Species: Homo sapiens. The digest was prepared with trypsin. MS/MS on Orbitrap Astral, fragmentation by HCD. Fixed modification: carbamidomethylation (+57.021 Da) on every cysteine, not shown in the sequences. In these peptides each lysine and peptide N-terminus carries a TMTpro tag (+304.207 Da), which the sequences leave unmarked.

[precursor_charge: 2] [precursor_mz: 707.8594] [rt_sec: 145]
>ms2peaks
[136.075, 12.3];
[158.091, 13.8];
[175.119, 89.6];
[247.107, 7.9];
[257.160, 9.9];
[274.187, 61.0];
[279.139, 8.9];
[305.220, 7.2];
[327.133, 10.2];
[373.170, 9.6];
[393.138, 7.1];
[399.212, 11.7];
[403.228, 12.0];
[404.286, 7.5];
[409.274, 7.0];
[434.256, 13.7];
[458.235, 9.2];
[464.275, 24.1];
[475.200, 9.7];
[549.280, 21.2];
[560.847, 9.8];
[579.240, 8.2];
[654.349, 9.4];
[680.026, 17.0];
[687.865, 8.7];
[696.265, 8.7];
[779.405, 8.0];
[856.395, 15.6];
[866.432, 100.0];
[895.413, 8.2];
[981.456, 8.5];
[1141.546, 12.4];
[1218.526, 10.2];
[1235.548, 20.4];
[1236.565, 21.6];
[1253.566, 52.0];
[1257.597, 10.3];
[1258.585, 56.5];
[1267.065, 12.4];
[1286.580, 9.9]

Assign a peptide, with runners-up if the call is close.
EDGYSGVEVR 0.99

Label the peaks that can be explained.
866.432 y8, 175.119 y1, 274.187 y2, 549.280 b2, 856.395 b5, 158.091 y1-NH3, 434.256 b1, 136.075 Y immonium, 403.228 y3, 257.160 y2-NH3, 373.170 int SGVE, 981.456 y9, 895.413 b6-H2O